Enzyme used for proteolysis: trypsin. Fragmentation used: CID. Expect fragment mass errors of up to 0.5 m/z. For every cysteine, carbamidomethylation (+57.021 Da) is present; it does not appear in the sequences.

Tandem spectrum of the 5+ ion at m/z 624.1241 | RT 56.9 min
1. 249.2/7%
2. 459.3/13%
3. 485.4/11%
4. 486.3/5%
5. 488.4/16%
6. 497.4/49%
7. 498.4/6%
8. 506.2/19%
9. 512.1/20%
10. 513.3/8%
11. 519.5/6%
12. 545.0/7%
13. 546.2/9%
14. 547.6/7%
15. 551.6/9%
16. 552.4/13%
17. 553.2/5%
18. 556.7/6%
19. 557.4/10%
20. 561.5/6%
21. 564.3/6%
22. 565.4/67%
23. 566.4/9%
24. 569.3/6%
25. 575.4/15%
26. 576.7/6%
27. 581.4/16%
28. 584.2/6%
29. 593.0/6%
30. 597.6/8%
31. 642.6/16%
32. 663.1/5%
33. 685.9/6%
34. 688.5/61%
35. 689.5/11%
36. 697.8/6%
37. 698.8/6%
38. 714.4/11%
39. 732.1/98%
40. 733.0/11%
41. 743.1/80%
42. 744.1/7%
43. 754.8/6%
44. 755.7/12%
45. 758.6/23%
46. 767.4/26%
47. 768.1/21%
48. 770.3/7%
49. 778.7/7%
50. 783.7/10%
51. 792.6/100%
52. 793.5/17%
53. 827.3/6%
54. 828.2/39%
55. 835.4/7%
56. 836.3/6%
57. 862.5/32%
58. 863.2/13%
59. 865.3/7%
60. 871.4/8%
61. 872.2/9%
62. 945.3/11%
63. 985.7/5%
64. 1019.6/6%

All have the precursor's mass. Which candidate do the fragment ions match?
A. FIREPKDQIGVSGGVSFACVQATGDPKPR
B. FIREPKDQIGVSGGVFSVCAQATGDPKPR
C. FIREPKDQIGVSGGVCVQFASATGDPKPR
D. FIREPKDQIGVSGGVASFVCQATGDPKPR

D, sequence FIREPKDQIGVSGGVASFVCQATGDPKPR. b and y ions matched in the spectrum: 20 for A, 17 for B, 18 for C and 28 for D.

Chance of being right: 99%
Fragment matches:
249.2,y4(2+)
485.4,y9(2+)
497.4,y4
498.4,y4 M+1
512.1,y14(3+)
546.2,b4
565.4,y10(2+)
581.4,b17(3+)
593.0,b10(2+)
642.6,b11(2+)
685.9,b12(2+)
688.5,y12(2+)
714.4,b13(2+)
732.1,y13(2+)
743.1,b14(2+)
758.6,y14-H2O(2+)
767.4,y14(2+)
770.3,y7
792.6,b15(2+)
828.2,b16(2+)
862.5,b17-H2O(2+)
871.4,b17(2+)
945.3,b18(2+)